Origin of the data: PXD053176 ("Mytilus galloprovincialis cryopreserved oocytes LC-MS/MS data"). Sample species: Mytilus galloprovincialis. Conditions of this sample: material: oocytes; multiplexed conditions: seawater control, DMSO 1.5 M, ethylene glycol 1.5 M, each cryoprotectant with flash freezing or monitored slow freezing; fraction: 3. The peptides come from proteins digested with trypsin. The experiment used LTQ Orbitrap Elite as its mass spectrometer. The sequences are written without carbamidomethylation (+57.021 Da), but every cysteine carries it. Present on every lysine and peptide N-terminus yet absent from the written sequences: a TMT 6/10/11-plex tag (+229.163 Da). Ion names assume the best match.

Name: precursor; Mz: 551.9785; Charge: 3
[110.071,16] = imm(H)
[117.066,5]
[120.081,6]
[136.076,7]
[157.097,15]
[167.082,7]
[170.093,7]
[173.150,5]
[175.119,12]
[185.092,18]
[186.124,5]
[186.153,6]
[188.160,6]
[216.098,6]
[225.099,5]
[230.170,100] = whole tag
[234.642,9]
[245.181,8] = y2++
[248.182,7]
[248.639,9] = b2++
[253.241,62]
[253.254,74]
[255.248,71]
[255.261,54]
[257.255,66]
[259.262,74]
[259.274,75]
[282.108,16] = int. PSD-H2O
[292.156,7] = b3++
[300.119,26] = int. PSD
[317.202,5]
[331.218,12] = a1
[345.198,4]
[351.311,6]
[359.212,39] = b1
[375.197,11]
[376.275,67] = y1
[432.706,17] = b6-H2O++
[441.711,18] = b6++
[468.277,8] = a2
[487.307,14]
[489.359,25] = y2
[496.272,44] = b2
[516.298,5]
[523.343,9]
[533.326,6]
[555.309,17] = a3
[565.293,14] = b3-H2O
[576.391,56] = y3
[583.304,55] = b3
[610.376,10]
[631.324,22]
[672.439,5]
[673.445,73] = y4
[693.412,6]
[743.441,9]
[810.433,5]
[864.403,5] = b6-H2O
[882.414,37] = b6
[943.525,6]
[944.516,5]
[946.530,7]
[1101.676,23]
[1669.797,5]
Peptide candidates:
1. EHSPSDVPSLK (confident)
Elemental formula: C67[13C]8H122N16[15N]2O23 | Precursor mass error: -0.2 ppm | Share of listed intensity explained: 47% | Bond coverage: 8 of 10 | Protein's organism: Mytilus galloprovincialis | Order not fixed by the main ion series: P4-D6